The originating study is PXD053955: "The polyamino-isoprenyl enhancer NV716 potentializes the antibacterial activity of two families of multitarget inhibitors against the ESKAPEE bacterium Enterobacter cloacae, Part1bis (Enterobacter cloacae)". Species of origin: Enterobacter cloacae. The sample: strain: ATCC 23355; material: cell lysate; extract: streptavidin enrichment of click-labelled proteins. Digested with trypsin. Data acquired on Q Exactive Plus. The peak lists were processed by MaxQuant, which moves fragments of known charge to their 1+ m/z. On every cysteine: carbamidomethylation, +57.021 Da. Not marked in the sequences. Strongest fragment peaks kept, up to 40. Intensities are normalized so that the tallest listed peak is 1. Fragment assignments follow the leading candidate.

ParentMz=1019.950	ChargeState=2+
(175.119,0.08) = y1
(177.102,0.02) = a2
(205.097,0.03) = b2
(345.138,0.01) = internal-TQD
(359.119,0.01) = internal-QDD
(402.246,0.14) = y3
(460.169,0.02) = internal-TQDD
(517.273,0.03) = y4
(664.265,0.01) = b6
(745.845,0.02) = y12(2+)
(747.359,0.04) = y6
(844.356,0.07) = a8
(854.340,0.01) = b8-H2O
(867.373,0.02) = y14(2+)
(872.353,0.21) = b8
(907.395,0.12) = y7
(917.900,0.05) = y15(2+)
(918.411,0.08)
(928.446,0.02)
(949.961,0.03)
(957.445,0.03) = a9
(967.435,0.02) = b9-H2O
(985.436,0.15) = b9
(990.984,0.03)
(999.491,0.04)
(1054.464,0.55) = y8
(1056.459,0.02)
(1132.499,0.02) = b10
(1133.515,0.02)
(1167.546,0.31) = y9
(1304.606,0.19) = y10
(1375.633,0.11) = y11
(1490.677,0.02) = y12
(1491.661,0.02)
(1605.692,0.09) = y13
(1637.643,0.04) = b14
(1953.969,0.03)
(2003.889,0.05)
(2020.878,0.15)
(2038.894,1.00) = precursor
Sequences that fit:
1) GFTQDDAHIFCTEDQVR: 99%
PTMs: only the fixed ones; Chemical formula: C86H127N25O31S; Monoisotopic mass: 2037.8851 Da; Intensity explained: 87%; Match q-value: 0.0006; Measured neutral mass: 2037.885 Da; Residues the ladder does not order: G1-F2, T12-E13, Q15-V16